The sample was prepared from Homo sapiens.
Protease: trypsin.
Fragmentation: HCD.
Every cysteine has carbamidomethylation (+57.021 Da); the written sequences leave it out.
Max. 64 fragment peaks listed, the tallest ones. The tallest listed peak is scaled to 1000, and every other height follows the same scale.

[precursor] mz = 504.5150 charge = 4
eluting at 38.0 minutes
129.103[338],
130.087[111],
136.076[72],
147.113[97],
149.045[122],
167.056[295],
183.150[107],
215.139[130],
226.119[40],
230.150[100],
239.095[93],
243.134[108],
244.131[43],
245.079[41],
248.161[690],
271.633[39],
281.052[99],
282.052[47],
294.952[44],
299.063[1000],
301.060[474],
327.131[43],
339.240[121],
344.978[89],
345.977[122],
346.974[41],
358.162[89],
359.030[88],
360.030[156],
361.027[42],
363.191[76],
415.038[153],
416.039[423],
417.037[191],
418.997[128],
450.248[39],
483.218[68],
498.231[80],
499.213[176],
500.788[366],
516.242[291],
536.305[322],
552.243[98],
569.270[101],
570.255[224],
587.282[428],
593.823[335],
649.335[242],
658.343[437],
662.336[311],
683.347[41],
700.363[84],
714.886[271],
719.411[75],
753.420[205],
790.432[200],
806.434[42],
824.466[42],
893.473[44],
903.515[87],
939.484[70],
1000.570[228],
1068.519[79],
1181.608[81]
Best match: DKTNGALEDAPLKGLEDTK
Match confidence: 99%
Precursor error: +4.5 ppm | Organism: Homo sapiens | Observed mass: 2014.031 Da
Labelled peaks: 129.103 y1-H2O; 130.087 y1-NH3; 147.113 y1; 215.139 internal LE-CO; 226.119 b2-H2O; 230.150 y2-H2O; 243.134 internal LE; 244.131 b2; 245.079 internal ED; 248.161 y2; 339.240 internal PLK; 358.162 internal LED; 363.191 y3; 498.231 b5-H2O; 499.213 b5-NH3; 500.788 y9(2+); 516.242 b5; 536.305 y10(2+); 569.270 b6-H2O; 570.255 b6-NH3; 587.282 b6; 593.823 y11(2+); 649.335 y12-H2O(2+); 658.343 y12(2+); 662.336 y6; 700.363 b7; 714.886 y13(2+); 790.432 y7; 903.515 y8; 1000.570 y9